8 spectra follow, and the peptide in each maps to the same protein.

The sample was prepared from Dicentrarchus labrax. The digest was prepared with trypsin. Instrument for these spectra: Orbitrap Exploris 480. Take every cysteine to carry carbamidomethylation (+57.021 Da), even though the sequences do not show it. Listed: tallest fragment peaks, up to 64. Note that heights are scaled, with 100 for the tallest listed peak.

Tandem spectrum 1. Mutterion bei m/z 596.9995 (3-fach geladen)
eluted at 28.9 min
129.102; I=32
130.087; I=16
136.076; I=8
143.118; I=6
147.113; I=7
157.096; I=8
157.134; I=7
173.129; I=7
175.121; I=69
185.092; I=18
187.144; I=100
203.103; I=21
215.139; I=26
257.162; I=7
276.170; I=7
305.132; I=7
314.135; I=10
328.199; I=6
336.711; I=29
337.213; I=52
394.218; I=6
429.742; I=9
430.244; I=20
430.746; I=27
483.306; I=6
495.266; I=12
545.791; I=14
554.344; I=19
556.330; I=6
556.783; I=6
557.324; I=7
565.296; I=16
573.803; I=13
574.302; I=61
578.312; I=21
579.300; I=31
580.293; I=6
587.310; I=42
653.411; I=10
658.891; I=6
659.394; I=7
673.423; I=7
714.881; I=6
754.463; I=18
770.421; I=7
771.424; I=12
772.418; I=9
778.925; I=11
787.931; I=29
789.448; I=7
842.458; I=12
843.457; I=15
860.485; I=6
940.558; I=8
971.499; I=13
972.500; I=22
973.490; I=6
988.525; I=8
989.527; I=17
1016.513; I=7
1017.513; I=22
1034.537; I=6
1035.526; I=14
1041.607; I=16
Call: TLEEFKTSVTVAAHKK
Estimated confidence: confident
Runners-up: none
Peaks accounted for:
129.102; I=32 (y1-H2O)
130.087; I=16 (y1-NH3)
136.076; I=8 (unknown)
143.118; I=6 (unknown)
147.113; I=7 (y1)
157.096; I=8 (unknown)
157.134; I=7 (unknown)
173.129; I=7 (unknown)
175.121; I=69 (unknown)
185.092; I=18 (unknown)
187.144; I=100 (a2)
203.103; I=21 (unknown)
215.139; I=26 (b2)
257.162; I=7 (unknown)
276.170; I=7 (unknown)
305.132; I=7 (unknown)
314.135; I=10 (unknown)
328.199; I=6 (unknown)
336.711; I=29 (unknown)
337.213; I=52 (unknown)
394.218; I=6 (unknown)
429.742; I=9 (unknown)
430.244; I=20 (unknown)
430.746; I=27 (unknown)
483.306; I=6 (y4)
495.266; I=12 (unknown)
545.791; I=14 (unknown)
554.344; I=19 (y5)
556.330; I=6 (unknown)
556.783; I=6 (unknown)
557.324; I=7 (unknown)
565.296; I=16 (unknown)
573.803; I=13 (unknown)
574.302; I=61 (unknown)
578.312; I=21 (unknown)
579.300; I=31 (unknown)
580.293; I=6 (unknown)
587.310; I=42 (unknown)
653.411; I=10 (y6)
658.891; I=6 (y12^2)
659.394; I=7 (y12^2 isotope)
673.423; I=7 (unknown)
714.881; I=6 (unknown)
754.463; I=18 (y7)
770.421; I=7 (unknown)
771.424; I=12 (unknown)
772.418; I=9 (unknown)
778.925; I=11 (y14-H2O^2)
787.931; I=29 (y14^2)
789.448; I=7 (unknown)
842.458; I=12 (unknown)
843.457; I=15 (unknown)
860.485; I=6 (unknown)
940.558; I=8 (y9)
971.499; I=13 (unknown)
972.500; I=22 (unknown)
973.490; I=6 (unknown)
988.525; I=8 (unknown)
989.527; I=17 (unknown)
1016.513; I=7 (unknown)
1017.513; I=22 (unknown)
1034.537; I=6 (unknown)
1035.526; I=14 (b9)
1041.607; I=16 (y10)

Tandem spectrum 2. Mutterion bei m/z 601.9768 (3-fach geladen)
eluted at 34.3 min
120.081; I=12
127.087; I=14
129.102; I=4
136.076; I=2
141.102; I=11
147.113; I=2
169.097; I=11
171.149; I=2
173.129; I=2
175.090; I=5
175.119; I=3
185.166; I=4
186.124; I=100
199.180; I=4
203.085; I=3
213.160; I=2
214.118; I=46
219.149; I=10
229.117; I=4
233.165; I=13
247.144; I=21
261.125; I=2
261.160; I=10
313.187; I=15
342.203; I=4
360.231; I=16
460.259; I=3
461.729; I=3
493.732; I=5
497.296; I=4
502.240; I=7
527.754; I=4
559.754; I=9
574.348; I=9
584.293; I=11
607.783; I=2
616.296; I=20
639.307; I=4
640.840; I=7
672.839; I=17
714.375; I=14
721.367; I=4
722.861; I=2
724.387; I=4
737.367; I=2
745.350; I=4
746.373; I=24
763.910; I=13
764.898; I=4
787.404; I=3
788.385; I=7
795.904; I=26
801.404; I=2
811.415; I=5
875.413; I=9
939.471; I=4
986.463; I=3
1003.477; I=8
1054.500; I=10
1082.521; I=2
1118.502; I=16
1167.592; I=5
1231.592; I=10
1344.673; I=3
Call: NVVFIIDQSGSM[Oxidation]HGRK
Estimated confidence: confident
Runners-up: none
Peaks accounted for:
120.081; I=12 (immonium F)
127.087; I=14 (unknown)
129.102; I=4 (y1-H2O)
136.076; I=2 (unknown)
141.102; I=11 (unknown)
147.113; I=2 (y1)
169.097; I=11 (unknown)
171.149; I=2 (unknown)
173.129; I=2 (unknown)
175.090; I=5 (unknown)
175.119; I=3 (unknown)
185.166; I=4 (unknown)
186.124; I=100 (a2)
199.180; I=4 (unknown)
203.085; I=3 (unknown)
213.160; I=2 (unknown)
214.118; I=46 (b2)
219.149; I=10 (int(VF-CO))
229.117; I=4 (int(ID))
233.165; I=13 (int(FI-CO))
247.144; I=21 (int(VF))
261.125; I=2 (unknown)
261.160; I=10 (int(FI))
313.187; I=15 (b3)
342.203; I=4 (int(IID))
360.231; I=16 (y3)
460.259; I=3 (b4)
461.729; I=3 (unknown)
493.732; I=5 (y9-NH3^2)
497.296; I=4 (y4)
502.240; I=7 (y9^2)
527.754; I=4 (y10-CH4SO^2)
559.754; I=9 (y10^2)
574.348; I=9 (unknown)
584.293; I=11 (unknown)
607.783; I=2 (y11-NH3^2)
616.296; I=20 (y11^2)
639.307; I=4 (unknown)
640.840; I=7 (y12-CH4SO^2)
672.839; I=17 (y12^2)
714.375; I=14 (y13-CH4SO^2)
721.367; I=4 (unknown)
722.861; I=2 (unknown)
724.387; I=4 (y7-CH4SO)
737.367; I=2 (y13-H2O^2)
745.350; I=4 (unknown)
746.373; I=24 (y13^2)
763.910; I=13 (y14-CH4SO^2)
764.898; I=4 (unknown)
787.404; I=3 (y14-NH3^2)
788.385; I=7 (y7)
795.904; I=26 (y14^2)
801.404; I=2 (unknown)
811.415; I=5 (y8-CH4SO)
875.413; I=9 (y8)
939.471; I=4 (y9-CH4SO)
986.463; I=3 (unknown)
1003.477; I=8 (y9)
1054.500; I=10 (y10-CH4SO)
1082.521; I=2 (unknown)
1118.502; I=16 (y10)
1167.592; I=5 (y11-CH4SO)
1231.592; I=10 (y11)
1344.673; I=3 (y12)

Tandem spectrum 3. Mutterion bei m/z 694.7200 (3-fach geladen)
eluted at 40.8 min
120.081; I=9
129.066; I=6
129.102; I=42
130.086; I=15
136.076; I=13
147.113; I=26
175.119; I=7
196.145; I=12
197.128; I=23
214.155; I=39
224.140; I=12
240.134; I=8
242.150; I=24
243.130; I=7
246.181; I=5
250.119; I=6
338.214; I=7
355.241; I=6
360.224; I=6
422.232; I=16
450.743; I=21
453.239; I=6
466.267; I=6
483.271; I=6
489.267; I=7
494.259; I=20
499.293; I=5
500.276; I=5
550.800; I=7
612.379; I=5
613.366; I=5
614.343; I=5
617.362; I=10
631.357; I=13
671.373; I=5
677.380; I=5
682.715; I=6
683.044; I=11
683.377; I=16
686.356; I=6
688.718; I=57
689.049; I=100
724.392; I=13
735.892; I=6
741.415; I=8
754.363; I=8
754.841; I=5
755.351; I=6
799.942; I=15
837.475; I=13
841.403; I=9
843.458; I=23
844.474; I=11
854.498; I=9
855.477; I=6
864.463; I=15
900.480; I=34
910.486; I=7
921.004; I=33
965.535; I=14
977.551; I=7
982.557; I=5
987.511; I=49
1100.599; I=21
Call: QLLEKELQLSGPEKENVK
Estimated confidence: confident
Runners-up: none
Peaks accounted for:
120.081; I=9 (unknown)
129.066; I=6 (unknown)
129.102; I=42 (y1-H2O)
130.086; I=15 (y1-NH3)
136.076; I=13 (unknown)
147.113; I=26 (y1)
175.119; I=7 (unknown)
196.145; I=12 (unknown)
197.128; I=23 (unknown)
214.155; I=39 (a2)
224.140; I=12 (b2-H2O)
240.134; I=8 (unknown)
242.150; I=24 (b2)
243.130; I=7 (unknown)
246.181; I=5 (y2)
250.119; I=6 (unknown)
338.214; I=7 (unknown)
355.241; I=6 (unknown)
360.224; I=6 (y3)
422.232; I=16 (y7^2)
450.743; I=21 (y8^2)
453.239; I=6 (unknown)
466.267; I=6 (b4-H2O)
483.271; I=6 (b8-NH3^2)
489.267; I=7 (y4)
494.259; I=20 (y9^2)
499.293; I=5 (unknown)
500.276; I=5 (unknown)
550.800; I=7 (y10^2)
612.379; I=5 (unknown)
613.366; I=5 (unknown)
614.343; I=5 (y16^3)
617.362; I=10 (y5)
631.357; I=13 (unknown)
671.373; I=5 (y12^2)
677.380; I=5 (unknown)
682.715; I=6 (unknown)
683.044; I=11 (unknown)
683.377; I=16 (unknown)
686.356; I=6 (unknown)
688.718; I=57 (precursor-H2O^3)
689.049; I=100 (precursor-NH3^3)
724.392; I=13 (b6-NH3)
735.892; I=6 (y13^2)
741.415; I=8 (b6)
754.363; I=8 (unknown)
754.841; I=5 (unknown)
755.351; I=6 (unknown)
799.942; I=15 (y14^2)
837.475; I=13 (b7-NH3)
841.403; I=9 (unknown)
843.458; I=23 (y7)
844.474; I=11 (unknown)
854.498; I=9 (b7)
855.477; I=6 (unknown)
864.463; I=15 (y15^2)
900.480; I=34 (y8)
910.486; I=7 (unknown)
921.004; I=33 (y16^2)
965.535; I=14 (b8-NH3)
977.551; I=7 (y17^2)
982.557; I=5 (b8)
987.511; I=49 (y9)
1100.599; I=21 (y10)

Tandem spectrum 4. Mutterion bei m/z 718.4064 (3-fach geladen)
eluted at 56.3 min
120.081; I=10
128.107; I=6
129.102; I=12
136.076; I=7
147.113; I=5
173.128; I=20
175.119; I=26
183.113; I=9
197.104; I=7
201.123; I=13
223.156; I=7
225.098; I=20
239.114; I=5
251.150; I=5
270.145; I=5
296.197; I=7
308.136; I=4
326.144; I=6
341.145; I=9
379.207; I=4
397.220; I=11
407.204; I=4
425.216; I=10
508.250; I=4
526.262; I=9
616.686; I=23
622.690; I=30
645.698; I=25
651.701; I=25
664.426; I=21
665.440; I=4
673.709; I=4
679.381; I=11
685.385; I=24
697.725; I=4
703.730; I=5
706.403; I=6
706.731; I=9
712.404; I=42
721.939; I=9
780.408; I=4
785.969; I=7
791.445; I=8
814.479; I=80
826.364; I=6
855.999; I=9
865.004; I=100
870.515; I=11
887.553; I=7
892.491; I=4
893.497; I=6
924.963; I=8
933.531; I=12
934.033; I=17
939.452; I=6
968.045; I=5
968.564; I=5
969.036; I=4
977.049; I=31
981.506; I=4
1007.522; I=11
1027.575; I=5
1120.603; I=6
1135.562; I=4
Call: VTSHTGQDLLTIGSVTVIRR
Estimated confidence: confident
Runners-up: none
Peaks accounted for:
120.081; I=10 (unknown)
128.107; I=6 (unknown)
129.102; I=12 (unknown)
136.076; I=7 (unknown)
147.113; I=5 (unknown)
173.128; I=20 (a2)
175.119; I=26 (y1)
183.113; I=9 (b2-H2O)
197.104; I=7 (int(SH-CO))
201.123; I=13 (b2)
223.156; I=7 (unknown)
225.098; I=20 (int(SH))
239.114; I=5 (int(HT))
251.150; I=5 (unknown)
270.145; I=5 (b3-H2O)
296.197; I=7 (unknown)
308.136; I=4 (int(TSH-H2O))
326.144; I=6 (int(TSH))
341.145; I=9 (unknown)
379.207; I=4 (unknown)
397.220; I=11 (a4)
407.204; I=4 (b4-H2O)
425.216; I=10 (b4)
508.250; I=4 (b5-H2O)
526.262; I=9 (b5)
616.686; I=23 (unknown)
622.690; I=30 (y17^3)
645.698; I=25 (unknown)
651.701; I=25 (y18^3)
664.426; I=21 (y12^2)
665.440; I=4 (unknown)
673.709; I=4 (unknown)
679.381; I=11 (unknown)
685.385; I=24 (y19^3)
697.725; I=4 (unknown)
703.730; I=5 (unknown)
706.403; I=6 (unknown)
706.731; I=9 (unknown)
712.404; I=42 (precursor-H2O^3)
721.939; I=9 (y13^2)
780.408; I=4 (unknown)
785.969; I=7 (y14^2)
791.445; I=8 (unknown)
814.479; I=80 (y15^2)
826.364; I=6 (b8)
855.999; I=9 (y16-H2O^2)
865.004; I=100 (y16^2)
870.515; I=11 (y8-NH3)
887.553; I=7 (unknown)
892.491; I=4 (unknown)
893.497; I=6 (unknown)
924.963; I=8 (unknown)
933.531; I=12 (y17^2)
934.033; I=17 (y17^2 isotope)
939.452; I=6 (b9)
968.045; I=5 (y18-H2O^2)
968.564; I=5 (unknown)
969.036; I=4 (unknown)
977.049; I=31 (y18^2)
981.506; I=4 (unknown)
1007.522; I=11 (unknown)
1027.575; I=5 (y19^2)
1120.603; I=6 (unknown)
1135.562; I=4 (unknown)

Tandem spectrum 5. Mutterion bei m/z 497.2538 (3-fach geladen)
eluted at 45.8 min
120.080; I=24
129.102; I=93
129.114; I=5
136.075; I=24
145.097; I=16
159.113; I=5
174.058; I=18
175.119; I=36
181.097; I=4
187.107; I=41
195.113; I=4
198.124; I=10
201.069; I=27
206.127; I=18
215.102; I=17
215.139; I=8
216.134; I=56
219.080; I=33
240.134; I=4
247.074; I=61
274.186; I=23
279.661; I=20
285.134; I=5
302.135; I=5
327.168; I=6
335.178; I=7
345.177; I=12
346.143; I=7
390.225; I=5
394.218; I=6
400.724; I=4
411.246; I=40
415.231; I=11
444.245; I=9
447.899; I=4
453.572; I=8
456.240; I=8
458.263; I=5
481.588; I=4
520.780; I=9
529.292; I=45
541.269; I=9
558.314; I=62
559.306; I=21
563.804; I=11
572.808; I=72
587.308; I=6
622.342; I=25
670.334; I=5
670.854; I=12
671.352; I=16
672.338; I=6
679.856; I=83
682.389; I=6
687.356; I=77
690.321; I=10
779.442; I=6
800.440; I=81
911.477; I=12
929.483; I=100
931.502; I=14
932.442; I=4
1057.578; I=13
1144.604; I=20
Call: MDVSKEIEFHVR
Estimated confidence: confident
Runners-up: none
Peaks accounted for:
120.080; I=24 (immonium F)
129.102; I=93 (unknown)
129.114; I=5 (immonium R)
136.075; I=24 (unknown)
145.097; I=16 (unknown)
159.113; I=5 (int(VS-CO))
174.058; I=18 (unknown)
175.119; I=36 (y1)
181.097; I=4 (unknown)
187.107; I=41 (int(VS))
195.113; I=4 (unknown)
198.124; I=10 (int(SK-H2O))
201.069; I=27 (unknown)
206.127; I=18 (y3^2)
215.102; I=17 (int(DV))
215.139; I=8 (unknown)
216.134; I=56 (int(SK))
219.080; I=33 (a2)
240.134; I=4 (unknown)
247.074; I=61 (b2)
274.186; I=23 (y2)
279.661; I=20 (y4^2)
285.134; I=5 (int(FH))
302.135; I=5 (int(DVS))
327.168; I=6 (int(SKE-H2O))
335.178; I=7 (y5-H2O^2)
345.177; I=12 (int(SKE))
346.143; I=7 (b3)
390.225; I=5 (unknown)
394.218; I=6 (y3-NH3)
400.724; I=4 (y6^2)
411.246; I=40 (y3)
415.231; I=11 (y10^3)
444.245; I=9 (int(VSKE))
447.899; I=4 (unknown)
453.572; I=8 (y11^3)
456.240; I=8 (y7-H2O^2)
458.263; I=5 (int(SKEI))
481.588; I=4 (unknown)
520.780; I=9 (y8-NH3^2)
529.292; I=45 (y8^2)
541.269; I=9 (unknown)
558.314; I=62 (y4)
559.306; I=21 (unknown)
563.804; I=11 (y9-H2O^2)
572.808; I=72 (y9^2)
587.308; I=6 (unknown)
622.342; I=25 (y10^2)
670.334; I=5 (y5-NH3)
670.854; I=12 (y11-H2O^2)
671.352; I=16 (y11-H2O^2 isotope)
672.338; I=6 (unknown)
679.856; I=83 (y11^2)
682.389; I=6 (unknown)
687.356; I=77 (y5)
690.321; I=10 (unknown)
779.442; I=6 (unknown)
800.440; I=81 (y6)
911.477; I=12 (y7-H2O)
929.483; I=100 (y7)
931.502; I=14 (unknown)
932.442; I=4 (b8)
1057.578; I=13 (y8)
1144.604; I=20 (y9)

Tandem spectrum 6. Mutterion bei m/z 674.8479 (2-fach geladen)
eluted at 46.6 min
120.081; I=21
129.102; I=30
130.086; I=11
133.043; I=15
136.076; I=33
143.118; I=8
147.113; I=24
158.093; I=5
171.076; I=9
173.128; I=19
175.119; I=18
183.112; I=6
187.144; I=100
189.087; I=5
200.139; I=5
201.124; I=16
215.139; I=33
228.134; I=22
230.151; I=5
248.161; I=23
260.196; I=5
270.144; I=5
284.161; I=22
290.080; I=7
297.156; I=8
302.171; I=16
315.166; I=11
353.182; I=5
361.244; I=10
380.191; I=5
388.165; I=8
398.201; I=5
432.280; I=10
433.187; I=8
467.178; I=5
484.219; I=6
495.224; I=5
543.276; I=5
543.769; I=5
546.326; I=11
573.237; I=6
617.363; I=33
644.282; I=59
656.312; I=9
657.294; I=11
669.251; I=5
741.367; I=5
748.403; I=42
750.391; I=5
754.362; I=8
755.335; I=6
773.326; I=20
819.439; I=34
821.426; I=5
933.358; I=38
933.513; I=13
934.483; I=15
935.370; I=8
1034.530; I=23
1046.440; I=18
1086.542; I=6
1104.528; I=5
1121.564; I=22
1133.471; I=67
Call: GGLSTNAMANAITK
Estimated confidence: confident
Runners-up: none
Peaks accounted for:
120.081; I=21 (unknown)
129.102; I=30 (y1-H2O)
130.086; I=11 (y1-NH3)
133.043; I=15 (unknown)
136.076; I=33 (unknown)
143.118; I=8 (unknown)
147.113; I=24 (y1)
158.093; I=5 (unknown)
171.076; I=9 (unknown)
173.128; I=19 (unknown)
175.119; I=18 (unknown)
183.112; I=6 (unknown)
187.144; I=100 (unknown)
189.087; I=5 (unknown)
200.139; I=5 (a3)
201.124; I=16 (unknown)
215.139; I=33 (unknown)
228.134; I=22 (b3)
230.151; I=5 (y2-H2O)
248.161; I=23 (y2)
260.196; I=5 (unknown)
270.144; I=5 (unknown)
284.161; I=22 (int(LST-H2O))
290.080; I=7 (unknown)
297.156; I=8 (b4-H2O)
302.171; I=16 (int(LST))
315.166; I=11 (b4)
353.182; I=5 (unknown)
361.244; I=10 (y3)
380.191; I=5 (unknown)
388.165; I=8 (int(NAMA))
398.201; I=5 (b5-H2O)
432.280; I=10 (y4)
433.187; I=8 (unknown)
467.178; I=5 (unknown)
484.219; I=6 (unknown)
495.224; I=5 (unknown)
543.276; I=5 (unknown)
543.769; I=5 (unknown)
546.326; I=11 (y5)
573.237; I=6 (unknown)
617.363; I=33 (y6)
644.282; I=59 (unknown)
656.312; I=9 (unknown)
657.294; I=11 (unknown)
669.251; I=5 (unknown)
741.367; I=5 (unknown)
748.403; I=42 (y7)
750.391; I=5 (unknown)
754.362; I=8 (unknown)
755.335; I=6 (unknown)
773.326; I=20 (unknown)
819.439; I=34 (y8)
821.426; I=5 (unknown)
933.358; I=38 (unknown)
933.513; I=13 (unknown)
934.483; I=15 (unknown)
935.370; I=8 (unknown)
1034.530; I=23 (y10)
1046.440; I=18 (unknown)
1086.542; I=6 (unknown)
1104.528; I=5 (y11-NH3)
1121.564; I=22 (y11)
1133.471; I=67 (unknown)

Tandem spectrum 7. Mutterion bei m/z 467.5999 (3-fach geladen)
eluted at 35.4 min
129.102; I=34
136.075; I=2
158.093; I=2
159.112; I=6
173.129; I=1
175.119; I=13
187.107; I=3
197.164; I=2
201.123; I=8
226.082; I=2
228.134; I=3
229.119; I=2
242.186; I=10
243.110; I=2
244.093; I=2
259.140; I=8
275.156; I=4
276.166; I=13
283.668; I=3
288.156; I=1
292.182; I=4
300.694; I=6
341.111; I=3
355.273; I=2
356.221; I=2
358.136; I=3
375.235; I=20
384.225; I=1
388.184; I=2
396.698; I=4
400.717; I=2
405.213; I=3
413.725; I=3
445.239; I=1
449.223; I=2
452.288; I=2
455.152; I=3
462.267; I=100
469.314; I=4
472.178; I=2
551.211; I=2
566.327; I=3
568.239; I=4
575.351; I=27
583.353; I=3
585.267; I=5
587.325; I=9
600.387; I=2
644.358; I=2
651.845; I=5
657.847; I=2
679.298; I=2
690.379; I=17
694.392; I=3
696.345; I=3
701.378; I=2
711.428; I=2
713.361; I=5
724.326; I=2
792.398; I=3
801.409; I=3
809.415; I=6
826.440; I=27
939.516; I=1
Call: LKINNQDISVTR
Estimated confidence: confident
Runners-up: none
Peaks accounted for:
129.102; I=34 (unknown)
136.075; I=2 (unknown)
158.093; I=2 (y1-NH3)
159.112; I=6 (int(SV-CO))
173.129; I=1 (int(IS-CO))
175.119; I=13 (y1)
187.107; I=3 (int(SV))
197.164; I=2 (unknown)
201.123; I=8 (int(IS))
226.082; I=2 (unknown)
228.134; I=3 (int(IN))
229.119; I=2 (int(DI))
242.186; I=10 (b2)
243.110; I=2 (int(NQ))
244.093; I=2 (int(QD))
259.140; I=8 (y2-NH3)
275.156; I=4 (unknown)
276.166; I=13 (y2)
283.668; I=3 (b5-NH3^2)
288.156; I=1 (int(SVT))
292.182; I=4 (b5^2)
300.694; I=6 (unknown)
341.111; I=3 (unknown)
355.273; I=2 (b3)
356.221; I=2 (unknown)
358.136; I=3 (int(NQD))
375.235; I=20 (y3)
384.225; I=1 (unknown)
388.184; I=2 (unknown)
396.698; I=4 (unknown)
400.717; I=2 (y7-H2O^2)
405.213; I=3 (b7-NH3^2)
413.725; I=3 (b7^2)
445.239; I=1 (y4-NH3)
449.223; I=2 (unknown)
452.288; I=2 (b4-NH3)
455.152; I=3 (unknown)
462.267; I=100 (y4)
469.314; I=4 (b4)
472.178; I=2 (int(NNQD))
551.211; I=2 (unknown)
566.327; I=3 (b5-NH3)
568.239; I=4 (unknown)
575.351; I=27 (y5)
583.353; I=3 (b5)
585.267; I=5 (unknown)
587.325; I=9 (unknown)
600.387; I=2 (unknown)
644.358; I=2 (y11^2)
651.845; I=5 (unknown)
657.847; I=2 (unknown)
679.298; I=2 (unknown)
690.379; I=17 (y6)
694.392; I=3 (b6-NH3)
696.345; I=3 (unknown)
701.378; I=2 (unknown)
711.428; I=2 (unknown)
713.361; I=5 (unknown)
724.326; I=2 (unknown)
792.398; I=3 (unknown)
801.409; I=3 (y7-NH3)
809.415; I=6 (b7-NH3)
826.440; I=27 (b7)
939.516; I=1 (b8)

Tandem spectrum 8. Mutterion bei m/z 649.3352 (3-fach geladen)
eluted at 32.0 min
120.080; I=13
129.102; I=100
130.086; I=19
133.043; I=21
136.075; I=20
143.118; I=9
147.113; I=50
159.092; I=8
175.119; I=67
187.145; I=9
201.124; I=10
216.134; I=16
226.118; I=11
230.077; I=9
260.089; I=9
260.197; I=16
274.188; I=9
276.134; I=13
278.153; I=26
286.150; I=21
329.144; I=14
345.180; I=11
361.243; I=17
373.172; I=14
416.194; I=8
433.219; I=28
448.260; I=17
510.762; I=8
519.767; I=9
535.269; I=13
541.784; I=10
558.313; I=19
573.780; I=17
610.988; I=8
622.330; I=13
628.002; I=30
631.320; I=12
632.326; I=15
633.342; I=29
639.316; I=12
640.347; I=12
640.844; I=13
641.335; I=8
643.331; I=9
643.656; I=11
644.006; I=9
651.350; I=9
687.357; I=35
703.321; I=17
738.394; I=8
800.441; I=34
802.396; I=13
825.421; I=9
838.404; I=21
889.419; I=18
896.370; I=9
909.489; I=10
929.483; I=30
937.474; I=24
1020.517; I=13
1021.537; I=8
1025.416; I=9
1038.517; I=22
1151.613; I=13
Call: VANRM[Oxidation]DVSKEIEFHVR
Estimated confidence: confident
Runners-up: none
Peaks accounted for:
120.080; I=13 (immonium F)
129.102; I=100 (unknown)
130.086; I=19 (unknown)
133.043; I=21 (unknown)
136.075; I=20 (unknown)
143.118; I=9 (a2)
147.113; I=50 (unknown)
159.092; I=8 (unknown)
175.119; I=67 (y1)
187.145; I=9 (unknown)
201.124; I=10 (unknown)
216.134; I=16 (unknown)
226.118; I=11 (unknown)
230.077; I=9 (unknown)
260.089; I=9 (unknown)
260.197; I=16 (unknown)
274.188; I=9 (y2)
276.134; I=13 (unknown)
278.153; I=26 (unknown)
286.150; I=21 (unknown)
329.144; I=14 (unknown)
345.180; I=11 (unknown)
361.243; I=17 (unknown)
373.172; I=14 (unknown)
416.194; I=8 (unknown)
433.219; I=28 (unknown)
448.260; I=17 (unknown)
510.762; I=8 (unknown)
519.767; I=9 (unknown)
535.269; I=13 (unknown)
541.784; I=10 (unknown)
558.313; I=19 (y4)
573.780; I=17 (b10^2)
610.988; I=8 (unknown)
622.330; I=13 (unknown)
628.002; I=30 (precursor-CH4SO^3)
631.320; I=12 (unknown)
632.326; I=15 (unknown)
633.342; I=29 (unknown)
639.316; I=12 (b6-CH4SO)
640.347; I=12 (unknown)
640.844; I=13 (unknown)
641.335; I=8 (unknown)
643.331; I=9 (precursor-H2O^3)
643.656; I=11 (precursor-NH3^3)
644.006; I=9 (unknown)
651.350; I=9 (unknown)
687.357; I=35 (y5)
703.321; I=17 (b6)
738.394; I=8 (unknown)
800.441; I=34 (y6)
802.396; I=13 (unknown)
825.421; I=9 (b8-CH4SO)
838.404; I=21 (unknown)
889.419; I=18 (b8)
896.370; I=9 (unknown)
909.489; I=10 (unknown)
929.483; I=30 (y7)
937.474; I=24 (unknown)
1020.517; I=13 (unknown)
1021.537; I=8 (unknown)
1025.416; I=9 (unknown)
1038.517; I=22 (unknown)
1151.613; I=13 (unknown)

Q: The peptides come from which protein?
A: Inter-alpha-trypsin inhibitor heavy chain 3b, tandem duplicate 1 (LOC127372346, A0A8P4KPX1).

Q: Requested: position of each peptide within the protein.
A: VANRMDVSKEIEFHVR (51-66), MDVSKEIEFHVR (55-66), TLEEFKTSVTVAAHKK (118-133), GGLSTNAMANAITK (185-198), NVVFIIDQSGSMHGRK (268-283), QLLEKELQLSGPEKENVK (536-553), VTSHTGQDLLTIGSVTVIRR (791-810), LKINNQDISVTR (871-882).

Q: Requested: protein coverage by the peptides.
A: The sequence coverage is 112 of 919 residues, equal to 12%.